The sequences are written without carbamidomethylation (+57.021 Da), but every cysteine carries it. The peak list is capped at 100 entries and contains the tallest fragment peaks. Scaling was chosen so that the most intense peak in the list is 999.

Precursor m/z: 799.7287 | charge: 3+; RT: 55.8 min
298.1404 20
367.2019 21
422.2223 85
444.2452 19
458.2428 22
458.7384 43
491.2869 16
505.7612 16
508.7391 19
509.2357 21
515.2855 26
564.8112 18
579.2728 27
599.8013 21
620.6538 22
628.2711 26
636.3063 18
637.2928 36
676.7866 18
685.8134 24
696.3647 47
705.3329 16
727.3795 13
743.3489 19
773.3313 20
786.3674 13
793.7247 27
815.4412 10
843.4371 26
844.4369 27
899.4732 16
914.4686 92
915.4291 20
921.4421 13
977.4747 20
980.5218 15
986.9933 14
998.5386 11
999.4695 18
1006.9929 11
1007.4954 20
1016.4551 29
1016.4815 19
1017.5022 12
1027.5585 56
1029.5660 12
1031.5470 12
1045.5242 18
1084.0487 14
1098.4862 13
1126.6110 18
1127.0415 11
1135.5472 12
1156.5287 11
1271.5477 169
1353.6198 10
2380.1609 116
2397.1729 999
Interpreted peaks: 367.2019 = y3 +GYK, 1016.4815 = y10, 508.7391 = y10^2, 1271.5477 = y13 +N[-17.0265]GT, 685.8134 = y14^2 +V, 915.4291 = y18^2, 696.3647 = b7, 843.4371 = b8 +F, 422.2223 = b8^2, 914.4686 = b9 +A, 1027.5585 = b10 +L, 1126.6110 = b11 +V, 1156.5287 = y12-18, 1353.6198 = y14-17, 977.4747 = y20-18^2, 505.7612 = b10-17^2, 1006.9929 = b21-18^2, 1007.4954 = b21-17^2, 815.4412 = a8, 793.7247 = p-18^3, 2397.1729 = p, 298.1404 = internal PEA, 844.4369 = b8 13C
Matches:
1. KPEAAAQFALVN[-17.0265]GTPGGTSSYGYK | 40%

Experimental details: This sample is of Flavobacterium johnsoniae origin. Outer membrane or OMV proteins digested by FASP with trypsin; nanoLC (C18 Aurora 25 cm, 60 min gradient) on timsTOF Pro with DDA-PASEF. Sample conditions: medium: CYE medium. Protease: trypsin. Acquisition was done on timsTOF Pro.